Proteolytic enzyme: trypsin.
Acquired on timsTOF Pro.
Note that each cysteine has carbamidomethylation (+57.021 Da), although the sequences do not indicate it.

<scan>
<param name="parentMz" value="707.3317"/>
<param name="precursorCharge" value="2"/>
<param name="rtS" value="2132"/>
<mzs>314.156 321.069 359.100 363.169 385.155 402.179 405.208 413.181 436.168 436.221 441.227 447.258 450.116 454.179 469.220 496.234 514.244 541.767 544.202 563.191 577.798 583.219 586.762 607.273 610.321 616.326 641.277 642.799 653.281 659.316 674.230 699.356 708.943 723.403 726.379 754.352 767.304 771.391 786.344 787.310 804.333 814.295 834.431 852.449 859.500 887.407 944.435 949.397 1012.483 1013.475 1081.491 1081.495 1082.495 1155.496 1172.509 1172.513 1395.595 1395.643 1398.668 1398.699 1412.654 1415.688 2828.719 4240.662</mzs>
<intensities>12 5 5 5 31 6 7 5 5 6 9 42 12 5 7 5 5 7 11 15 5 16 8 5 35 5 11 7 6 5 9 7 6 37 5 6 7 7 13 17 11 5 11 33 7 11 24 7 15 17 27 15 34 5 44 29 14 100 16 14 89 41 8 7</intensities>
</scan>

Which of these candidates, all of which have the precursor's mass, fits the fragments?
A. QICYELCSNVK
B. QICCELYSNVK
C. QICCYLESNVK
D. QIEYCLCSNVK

B = QICCELYSNVK.

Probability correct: 99%
Annotation: 385.16 [b3-NH3], 402.18 [b3], 447.26 [y4], 544.20 [b4-H2O], 586.76 [y9^2], 610.32 [y5], 674.23 [b5-NH3], 723.40 [y6], 787.31 [b6-NH3], 804.33 [b6], 834.43 [y7-H2O], 852.45 [y7], 949.40 [b7-H2O], 1012.48 [y8], 1155.50 [y9-NH3], 1172.51 [y9]
Probable co-eluting peptide: MSIHGDLYYEGK, charge 2, m/z 706.83; its peaks: 469.22 [b4], 641.28 [b6], 754.35 [b7], 944.44 [y8], 1081.50 [y9]